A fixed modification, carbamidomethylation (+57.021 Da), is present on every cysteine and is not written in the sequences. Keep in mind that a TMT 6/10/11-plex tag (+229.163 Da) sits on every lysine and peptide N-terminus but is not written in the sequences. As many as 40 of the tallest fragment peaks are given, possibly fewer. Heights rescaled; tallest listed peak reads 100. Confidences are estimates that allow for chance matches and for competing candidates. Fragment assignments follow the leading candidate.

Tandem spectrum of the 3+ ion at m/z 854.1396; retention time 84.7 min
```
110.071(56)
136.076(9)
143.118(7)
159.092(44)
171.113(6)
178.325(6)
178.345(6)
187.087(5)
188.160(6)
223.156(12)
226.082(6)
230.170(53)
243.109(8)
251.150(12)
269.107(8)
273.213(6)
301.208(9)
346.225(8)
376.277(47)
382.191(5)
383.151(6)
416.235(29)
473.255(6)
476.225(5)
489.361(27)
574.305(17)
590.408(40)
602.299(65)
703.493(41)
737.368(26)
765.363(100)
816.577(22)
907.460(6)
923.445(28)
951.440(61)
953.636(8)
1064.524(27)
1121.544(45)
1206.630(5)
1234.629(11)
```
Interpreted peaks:
376.277 y1
489.361 y2
590.408 y3
703.493 y4
816.577 y5
953.636 y6
301.208 b1
416.235 b2
473.255 b3
602.299 b4
765.363 b5
951.440 b6
1064.524 b7
1121.544 b8
1234.629 b9
273.213 a1
574.305 a4
737.368 a5
923.445 a6
1206.630 a9
143.118 internal LG-CO
171.113 internal LG
223.156 internal HL-CO
243.109 internal QN
251.150 internal HL
269.107 internal MH
382.191 internal MHL
383.151 internal NMH
110.071 imm(H)
136.076 imm(Y)
159.092 imm(W)
230.170 cleaved tag
Proposed peptide: ADGEYWLGLQNMHLLTLK
Chance of being right: 0.99
Modified residues: only the fixed ones | Molecular formula: C112[13C]8H188N26[15N]2O31S | Theoretical neutral mass: 2559.3925 Da | Explained intensity: 95% | Bond coverage: 15 of 17 | Protein match: Microfibril-associated glycoprotein 4 (MFAP4, P55083) | Organism: Homo sapiens

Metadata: Source organism: Homo sapiens. The sample: material: lower extremity artery. The proteins had been digested by trypsin. The spectra come from TripleTOF 5600, and fragmentation was by HCD.